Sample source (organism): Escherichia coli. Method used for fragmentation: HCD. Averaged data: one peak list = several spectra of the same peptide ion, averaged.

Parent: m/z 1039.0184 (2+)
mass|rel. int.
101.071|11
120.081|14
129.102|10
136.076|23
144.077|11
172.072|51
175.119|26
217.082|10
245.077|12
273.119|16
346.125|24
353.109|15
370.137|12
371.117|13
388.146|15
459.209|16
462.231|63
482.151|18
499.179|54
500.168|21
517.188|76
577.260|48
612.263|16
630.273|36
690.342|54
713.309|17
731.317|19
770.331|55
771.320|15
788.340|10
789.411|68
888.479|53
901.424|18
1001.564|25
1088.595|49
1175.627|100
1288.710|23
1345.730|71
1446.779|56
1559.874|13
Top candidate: QTDE(co2)LTGLSSLVVLDSAER
Estimated probability: 0.99
Close rivals: n/a
PTMs: carboxylation on E4
Elemental formula: C86H145N23O36
Monoisotopic mass: 2076.0223 Da
Explained intensity: 56%
Bonds covered: 13 of 18
Protein match: DNA-directed RNA polymerase subunit beta' (rpoC, P0A8T7)
Residues: 1049-1067
Taxon: Escherichia coli
Order taken from the database: Q1-E4, S16-E18
Annotated peaks: y11 = 1175.627, y13 = 1345.730, y7 = 789.411, y4 = 462.231, y14 = 1446.779, y6 = 690.342, y8 = 888.479, y10 = 1088.595, y5 = 577.260, y1 = 175.119, y9 = 1001.564, y12 = 1288.710, b4-H2O = 500.168, b7-H2O = 771.320, y15 = 1559.874, a1 = 101.071, int. TD = 217.082